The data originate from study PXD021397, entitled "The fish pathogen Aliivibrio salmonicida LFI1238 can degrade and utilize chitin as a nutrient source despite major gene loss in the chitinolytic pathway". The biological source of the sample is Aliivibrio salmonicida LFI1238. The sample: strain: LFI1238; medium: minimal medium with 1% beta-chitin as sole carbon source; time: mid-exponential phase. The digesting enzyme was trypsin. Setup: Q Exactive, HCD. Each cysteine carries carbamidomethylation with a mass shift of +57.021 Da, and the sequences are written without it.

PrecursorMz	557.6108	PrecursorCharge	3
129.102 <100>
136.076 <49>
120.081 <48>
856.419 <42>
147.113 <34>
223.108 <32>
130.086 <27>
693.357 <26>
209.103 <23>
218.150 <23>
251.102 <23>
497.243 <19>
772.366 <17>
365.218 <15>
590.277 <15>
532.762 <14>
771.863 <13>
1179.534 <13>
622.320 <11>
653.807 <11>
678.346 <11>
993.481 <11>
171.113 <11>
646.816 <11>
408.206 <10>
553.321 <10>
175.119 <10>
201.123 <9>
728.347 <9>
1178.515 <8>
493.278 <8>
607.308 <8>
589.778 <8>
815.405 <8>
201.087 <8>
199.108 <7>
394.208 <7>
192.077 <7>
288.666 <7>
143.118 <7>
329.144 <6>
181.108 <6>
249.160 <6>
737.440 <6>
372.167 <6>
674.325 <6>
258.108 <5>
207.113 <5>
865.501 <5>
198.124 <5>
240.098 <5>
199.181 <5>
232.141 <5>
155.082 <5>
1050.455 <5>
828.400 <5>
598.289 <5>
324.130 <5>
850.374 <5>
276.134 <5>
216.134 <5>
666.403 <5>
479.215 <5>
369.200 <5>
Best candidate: KSYLDAHYAEQFAK [secure]
Theoretical neutral mass: 1669.8100 Da | Precursor mass error: +0.3 ppm | Bond coverage: 13 of 13 | Order taken from the database: none
Labelled peaks:
- immonium F, 120.081
- y1-H2O, 129.102
- y1-NH3, 130.086
- immonium Y, 136.076
- y1, 147.113
- internal AH-CO, 181.108
- b2-H2O, 198.124
- b2-NH3, 199.108
- internal AE, 201.087
- y2-NH3, 201.123
- internal AH, 209.103
- b2, 216.134
- y2, 218.150
- internal SY-CO, 223.108
- internal EQ-H2O, 240.098
- internal SY, 251.102
- internal EQ, 258.108
- internal QF, 276.134
- internal DAH, 324.130
- internal AEQ, 329.144
- y3, 365.218
- internal AHY, 372.167
- b7++, 408.206
- internal SYLD, 479.215
- y4, 493.278
- y8++, 497.243
- y9++, 532.762
- b10++, 589.778
- y10++, 590.277
- b5, 607.308
- y5, 622.320
- y11++, 646.816
- b11++, 653.807
- b6, 678.346
- y6, 693.357
- y12++, 728.347
- y13++, 771.863
- y13++ 13C, 772.366
- b7, 815.405
- y7, 856.419
- y8, 993.481
- y10, 1179.534